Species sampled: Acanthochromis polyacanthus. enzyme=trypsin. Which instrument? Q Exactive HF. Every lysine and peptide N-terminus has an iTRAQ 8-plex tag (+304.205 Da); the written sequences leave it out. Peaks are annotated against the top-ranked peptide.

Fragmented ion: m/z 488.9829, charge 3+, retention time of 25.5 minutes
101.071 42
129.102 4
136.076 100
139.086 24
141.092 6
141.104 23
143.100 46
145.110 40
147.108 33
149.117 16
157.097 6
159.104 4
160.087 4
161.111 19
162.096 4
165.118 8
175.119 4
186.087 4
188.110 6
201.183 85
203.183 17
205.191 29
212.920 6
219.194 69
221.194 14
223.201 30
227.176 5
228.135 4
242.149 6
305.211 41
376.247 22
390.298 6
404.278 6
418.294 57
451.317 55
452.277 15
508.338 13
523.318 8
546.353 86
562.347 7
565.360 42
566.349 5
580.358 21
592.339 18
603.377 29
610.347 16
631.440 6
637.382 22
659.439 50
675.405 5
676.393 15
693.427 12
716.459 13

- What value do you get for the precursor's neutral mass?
  That works out to 1463.927 Da: (m/z − 1.00728) × 3.

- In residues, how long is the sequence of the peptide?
  8 amino acid residues.

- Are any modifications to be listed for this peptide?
  Nope.

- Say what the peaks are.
  451.317 (y1); 508.338 (y2); 565.360 (y3); 418.294 (b1); 546.353 (b2); 659.439 (b3); 675.405 (y4-H2O); 676.393 (y4-NH3); 390.298 (a1); 631.440 (a3); 101.071 (imm(Q)); 305.211 (whole tag)

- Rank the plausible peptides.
  IQLLQGGK (confident, 99%)